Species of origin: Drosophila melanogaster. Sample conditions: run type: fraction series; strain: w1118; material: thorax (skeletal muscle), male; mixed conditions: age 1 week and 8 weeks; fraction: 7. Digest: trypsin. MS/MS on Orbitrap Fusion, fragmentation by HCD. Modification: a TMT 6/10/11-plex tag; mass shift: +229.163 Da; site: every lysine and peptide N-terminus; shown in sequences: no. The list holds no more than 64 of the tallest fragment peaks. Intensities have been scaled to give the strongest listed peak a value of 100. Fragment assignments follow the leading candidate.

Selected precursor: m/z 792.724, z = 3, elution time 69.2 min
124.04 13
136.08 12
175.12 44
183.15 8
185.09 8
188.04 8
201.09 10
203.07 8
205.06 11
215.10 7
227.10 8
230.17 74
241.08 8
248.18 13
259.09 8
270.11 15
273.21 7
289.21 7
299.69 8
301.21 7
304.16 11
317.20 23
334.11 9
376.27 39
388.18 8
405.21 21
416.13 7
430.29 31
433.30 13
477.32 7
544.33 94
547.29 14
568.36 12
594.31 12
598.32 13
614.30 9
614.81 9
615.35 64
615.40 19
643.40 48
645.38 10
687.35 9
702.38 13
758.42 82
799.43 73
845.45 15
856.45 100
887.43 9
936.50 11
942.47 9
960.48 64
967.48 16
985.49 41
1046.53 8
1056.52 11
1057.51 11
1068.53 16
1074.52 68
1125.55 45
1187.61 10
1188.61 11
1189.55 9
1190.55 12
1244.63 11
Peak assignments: 175.12 -> y1 +R; 304.16 -> y2 +E; 405.21 -> y3 +T; 615.35 -> y5 +PL; 702.38 -> y6 +S; 799.43 -> y7 +P; 856.45 -> y8 +G; 985.49 -> y9 +E; 1189.55 -> y11 +GM[Oxidation]; 317.20 -> b1 +S; 430.29 -> b2 +I; 544.33 -> b3 +N; 643.40 -> b4 +V; 758.42 -> b5 +D; 845.45 -> b6 +S; 960.48 -> b7 +D; 1074.52 -> b8 +N; 1187.61 -> b9 +L; 1244.63 -> b10 +G; 388.18 -> y3-NH3; 598.32 -> y5-NH3; 967.48 -> y9-H2O; 1068.53 -> y10-CH4SO; 1125.55 -> y11-CH4SO; 942.47 -> b7-H2O; 1056.52 -> b8-H2O; 1057.51 -> b8-NH3; 289.21 -> a1; 615.40 -> a4; 1046.53 -> a8; 185.09 -> int(PS); 203.07 -> int(DS); 205.06 -> int(GM[Oxidation]); 215.10 -> int(VD); 334.11 -> int(GM[Oxidation]E); 230.17 -> cleaved tag; 1188.61 -> b9 13C; 1190.55 -> y11 13C
Shortlist:
* SINVDSDNLGM[Oxidation]EGPSPLTER 0.99
Modifications: oxidation on M11 | Monoisotopic mass: 2375.1478 Da | Explained intensity: 80% | Bonds covered: 18 of 19 | Precursor neutral mass: 2375.150 Da | Stretches of unproven order: P16-L17